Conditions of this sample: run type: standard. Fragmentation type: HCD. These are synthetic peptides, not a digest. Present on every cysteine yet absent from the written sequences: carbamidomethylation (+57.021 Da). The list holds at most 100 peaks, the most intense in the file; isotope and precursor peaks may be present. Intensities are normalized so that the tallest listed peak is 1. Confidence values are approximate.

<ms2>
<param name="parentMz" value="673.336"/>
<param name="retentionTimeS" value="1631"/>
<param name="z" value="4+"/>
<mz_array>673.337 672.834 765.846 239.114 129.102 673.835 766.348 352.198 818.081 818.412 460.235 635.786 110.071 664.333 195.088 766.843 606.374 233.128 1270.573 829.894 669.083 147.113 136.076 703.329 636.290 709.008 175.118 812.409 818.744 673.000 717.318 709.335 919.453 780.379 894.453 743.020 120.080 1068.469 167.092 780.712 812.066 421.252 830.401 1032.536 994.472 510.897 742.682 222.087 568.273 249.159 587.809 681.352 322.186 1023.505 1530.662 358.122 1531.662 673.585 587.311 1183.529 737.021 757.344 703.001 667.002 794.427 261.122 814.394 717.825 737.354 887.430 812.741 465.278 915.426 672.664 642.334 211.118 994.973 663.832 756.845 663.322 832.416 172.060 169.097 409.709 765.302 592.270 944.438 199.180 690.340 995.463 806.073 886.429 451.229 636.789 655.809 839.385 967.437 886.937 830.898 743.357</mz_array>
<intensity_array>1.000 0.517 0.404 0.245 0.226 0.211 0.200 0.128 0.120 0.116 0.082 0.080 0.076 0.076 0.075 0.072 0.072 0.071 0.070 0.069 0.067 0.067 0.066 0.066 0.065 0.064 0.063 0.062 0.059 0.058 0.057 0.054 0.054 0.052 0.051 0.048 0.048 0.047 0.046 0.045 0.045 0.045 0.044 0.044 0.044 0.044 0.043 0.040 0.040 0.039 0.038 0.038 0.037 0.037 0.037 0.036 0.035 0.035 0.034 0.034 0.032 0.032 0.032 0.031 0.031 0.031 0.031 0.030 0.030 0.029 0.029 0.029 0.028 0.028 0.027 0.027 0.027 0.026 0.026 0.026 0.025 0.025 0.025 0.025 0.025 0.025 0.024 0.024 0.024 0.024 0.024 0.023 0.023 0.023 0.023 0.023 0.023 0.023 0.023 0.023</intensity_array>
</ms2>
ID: THLLTHTDIKPYSCEQCGKVFR (confident, 99%)
Mods: only the fixed ones
Order taken from the database: T1-H2, T7-D8, Q16-C17, G18-K19
Fragment matches: 110.071 (immonium H), 120.080 (immonium F), 136.076 (immonium Y), 175.118 (y1), 211.118 (a2), 233.128 (internal PY-28), 239.114 (b2), 261.122 (internal PY), 322.186 (y2), 352.198 (b3), 421.252 (y3), 451.229 (b8-18(2+)), 460.235 (b8(2+)), 465.278 (b4), 510.897 (y12(3+)), 592.270 (y9(2+)), 606.374 (y5), 635.786 (y10(2+)), 636.290 (y10(2+)+i), 636.789 (y10(2+)+2i), 663.322 (y16(3+)), 669.083 (parent-17(4+)), 673.337 (parent(4+)), 673.585 (parent(4+)+i), 709.008 (y17(3+)), 717.318 (y11(2+)), 717.825 (y11(2+)+i), 742.682 (y18(3+)), 743.020 (y18(3+)+i), 743.357 (y18(3+)+2i), 756.845 (y12-18(2+)), 757.344 (y12-17(2+)), 765.846 (y12(2+)), 766.348 (y12(2+)+i), 766.843 (y12(2+)+2i), 780.379 (y19(3+)), 780.712 (y19(3+)+i), 818.081 (y20(3+)), 818.412 (y20(3+)+i), 818.744 (y20(3+)+2i), 829.894 (y13(2+)), 830.401 (y13(2+)+i), 830.898 (y13(2+)+2i), 886.429 (y14(2+)), 886.937 (y14(2+)+i), 894.453 (y7), 919.453 (b8), 994.472 (y16(2+)), 994.973 (y16(2+)+i), 1023.505 (y8), 1032.536 (b9), 1183.529 (y9), 1270.573 (y10), 1530.662 (y12), 1531.662 (y12+i)